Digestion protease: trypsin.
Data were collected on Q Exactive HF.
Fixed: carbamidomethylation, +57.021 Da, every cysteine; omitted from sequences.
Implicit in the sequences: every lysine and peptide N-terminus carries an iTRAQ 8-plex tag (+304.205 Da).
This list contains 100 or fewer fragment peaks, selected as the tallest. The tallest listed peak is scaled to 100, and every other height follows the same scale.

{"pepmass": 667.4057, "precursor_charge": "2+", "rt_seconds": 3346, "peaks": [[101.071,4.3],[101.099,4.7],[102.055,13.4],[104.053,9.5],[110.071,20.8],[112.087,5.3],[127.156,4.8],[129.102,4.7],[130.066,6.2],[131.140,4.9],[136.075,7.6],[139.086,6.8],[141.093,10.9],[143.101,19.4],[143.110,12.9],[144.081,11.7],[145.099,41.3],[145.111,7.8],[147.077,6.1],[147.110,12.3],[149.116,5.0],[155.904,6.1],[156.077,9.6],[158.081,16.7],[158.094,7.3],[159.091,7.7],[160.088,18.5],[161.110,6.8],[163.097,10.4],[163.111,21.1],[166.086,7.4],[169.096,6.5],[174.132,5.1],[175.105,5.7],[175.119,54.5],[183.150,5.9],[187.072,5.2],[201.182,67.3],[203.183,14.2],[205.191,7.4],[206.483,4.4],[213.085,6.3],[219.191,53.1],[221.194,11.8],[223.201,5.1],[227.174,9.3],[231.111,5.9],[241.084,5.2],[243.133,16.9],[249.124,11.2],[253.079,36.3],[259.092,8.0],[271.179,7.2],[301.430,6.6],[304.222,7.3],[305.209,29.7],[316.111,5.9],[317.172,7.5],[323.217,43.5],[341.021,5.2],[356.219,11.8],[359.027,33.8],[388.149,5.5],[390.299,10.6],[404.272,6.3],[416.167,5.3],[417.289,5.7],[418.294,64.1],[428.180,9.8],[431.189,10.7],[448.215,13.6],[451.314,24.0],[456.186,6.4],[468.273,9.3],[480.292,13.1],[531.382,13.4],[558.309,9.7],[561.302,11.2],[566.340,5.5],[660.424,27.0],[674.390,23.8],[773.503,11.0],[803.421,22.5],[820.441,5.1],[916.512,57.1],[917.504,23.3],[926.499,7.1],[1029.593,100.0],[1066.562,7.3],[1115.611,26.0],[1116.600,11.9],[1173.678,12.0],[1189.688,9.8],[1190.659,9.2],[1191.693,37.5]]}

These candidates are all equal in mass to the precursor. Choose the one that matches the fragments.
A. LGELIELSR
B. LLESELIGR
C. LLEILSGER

C fits best.

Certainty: very strong
Explained peaks: imm(E) 102.055, imm(R-NH3) 112.087, y1-NH3 158.094, y1 175.119, int. LEI 356.219, a1 390.299, b1 418.294, y4-NH3 431.189, y4 448.215, b2 531.382, y5 561.302, b3 660.424, y6 674.390, b4 773.503, y7 803.421, y8 916.512